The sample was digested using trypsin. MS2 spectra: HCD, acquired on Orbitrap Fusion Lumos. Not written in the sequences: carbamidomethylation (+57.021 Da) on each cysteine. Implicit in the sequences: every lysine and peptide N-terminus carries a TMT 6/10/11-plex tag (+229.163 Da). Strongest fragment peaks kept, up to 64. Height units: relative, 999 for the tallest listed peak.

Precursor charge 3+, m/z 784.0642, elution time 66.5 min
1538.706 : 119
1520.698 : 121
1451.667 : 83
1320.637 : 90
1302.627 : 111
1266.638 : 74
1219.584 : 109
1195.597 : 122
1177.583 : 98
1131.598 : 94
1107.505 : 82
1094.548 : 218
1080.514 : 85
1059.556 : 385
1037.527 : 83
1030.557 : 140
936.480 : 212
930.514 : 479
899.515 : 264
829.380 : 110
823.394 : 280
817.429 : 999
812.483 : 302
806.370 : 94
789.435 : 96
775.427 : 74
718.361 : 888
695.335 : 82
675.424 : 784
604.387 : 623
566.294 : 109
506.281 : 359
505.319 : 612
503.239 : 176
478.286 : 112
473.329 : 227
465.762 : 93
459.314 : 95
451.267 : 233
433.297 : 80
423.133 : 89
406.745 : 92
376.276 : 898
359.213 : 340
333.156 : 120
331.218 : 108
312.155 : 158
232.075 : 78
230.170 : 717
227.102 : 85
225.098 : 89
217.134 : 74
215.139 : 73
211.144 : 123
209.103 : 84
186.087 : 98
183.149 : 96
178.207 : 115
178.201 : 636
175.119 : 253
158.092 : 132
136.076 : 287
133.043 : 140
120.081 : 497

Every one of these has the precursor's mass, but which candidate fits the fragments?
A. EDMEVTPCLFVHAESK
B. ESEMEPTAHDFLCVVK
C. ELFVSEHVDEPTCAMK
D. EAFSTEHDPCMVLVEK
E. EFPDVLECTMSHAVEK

Final answer: E, EFPDVLECTMSHAVEK. Matched b and y fragment ions: 4 for A, 2 for B, 3 for C, 4 for D and 19 for E.

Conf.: firm
Ion assignments: 120.081 -> F immonium, 133.043 -> C(cam) immonium, 209.103 -> internal HA, 225.098 -> internal SH, 230.170 -> tag ion, 312.155 -> internal PDV, 331.218 -> a1, 359.213 -> b1, 376.276 -> y1, 406.745 -> y5++, 478.286 -> a2, 505.319 -> y2, 506.281 -> b2, 604.387 -> y3, 675.424 -> y4, 718.361 -> b4, 789.435 -> a5, 812.483 -> y5, 817.429 -> b5, 829.380 -> b12-H2O++, 899.515 -> y6, 930.514 -> b6, 1030.557 -> y7, 1059.556 -> b7, 1131.598 -> y8, 1219.584 -> b8, 1302.627 -> b9-H2O, 1320.637 -> b9, 1451.667 -> b10, 1520.698 -> b11-H2O, 1538.706 -> b11